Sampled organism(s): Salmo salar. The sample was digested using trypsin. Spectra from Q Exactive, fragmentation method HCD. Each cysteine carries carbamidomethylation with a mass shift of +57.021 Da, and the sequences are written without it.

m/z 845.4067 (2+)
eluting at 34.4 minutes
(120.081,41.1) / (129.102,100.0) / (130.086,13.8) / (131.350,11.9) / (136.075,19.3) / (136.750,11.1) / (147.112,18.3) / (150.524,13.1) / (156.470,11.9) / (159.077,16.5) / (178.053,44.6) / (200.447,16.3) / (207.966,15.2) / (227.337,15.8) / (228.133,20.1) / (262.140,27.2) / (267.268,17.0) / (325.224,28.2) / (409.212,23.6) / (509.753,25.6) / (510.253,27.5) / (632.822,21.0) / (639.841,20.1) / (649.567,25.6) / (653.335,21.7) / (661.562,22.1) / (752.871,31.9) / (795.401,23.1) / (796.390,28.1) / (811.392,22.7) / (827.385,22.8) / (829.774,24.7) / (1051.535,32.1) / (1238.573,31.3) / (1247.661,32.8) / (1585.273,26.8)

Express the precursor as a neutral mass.
The neutral mass is 1688.799 Da, from (m/z − 1.00728) × 2.

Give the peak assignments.
immonium F (120.081), y1-H2O (129.102), y1-NH3 (130.086), y1 (147.112), y2 (262.140), int. PVK (325.224), y3 (409.212), y4 (510.253), y7 (795.401), b10 (1051.535), y11 (1247.661)

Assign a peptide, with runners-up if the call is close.
[Acetyl]-GDNNPVKQGVETFDK
Probability: 0.99

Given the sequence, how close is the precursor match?
We calculate m/z 845.4076, so the error is -1.0 ppm.

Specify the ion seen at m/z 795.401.
The m/z 795.401 peak is y7, meaning the last 7 residues (GVETFDK), charge 1+.